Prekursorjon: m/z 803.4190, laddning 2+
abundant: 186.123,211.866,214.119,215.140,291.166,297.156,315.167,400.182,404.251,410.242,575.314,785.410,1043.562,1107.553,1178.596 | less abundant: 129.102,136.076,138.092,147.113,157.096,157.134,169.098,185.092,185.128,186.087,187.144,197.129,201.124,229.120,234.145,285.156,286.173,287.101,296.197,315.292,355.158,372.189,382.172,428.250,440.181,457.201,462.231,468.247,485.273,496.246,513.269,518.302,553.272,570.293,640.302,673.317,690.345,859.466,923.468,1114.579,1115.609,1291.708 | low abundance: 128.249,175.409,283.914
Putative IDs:
1. NVTIAPSPLW[Trp->Kynurenin]M[Oxidation]QTK, 0.35
Fragment assignments:
  129.102 y1-H2O
  147.113 y1
  186.123 a2
  214.119 b2
  297.156 b3-H2O
  315.167 b3
  410.242 b4-H2O
  428.250 b4
  462.231 y7(2+)
  859.466 y7-CH4SO
  923.468 y7
  1107.553 y9
  1178.596 y10

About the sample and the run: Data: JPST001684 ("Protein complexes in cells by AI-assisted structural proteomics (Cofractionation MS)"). The sample was obtained from Bacillus subtilis subsp. subtilis str. 168. Conditions of this sample: strain: 168. Protease used: trypsin. MS used: Q Exactive.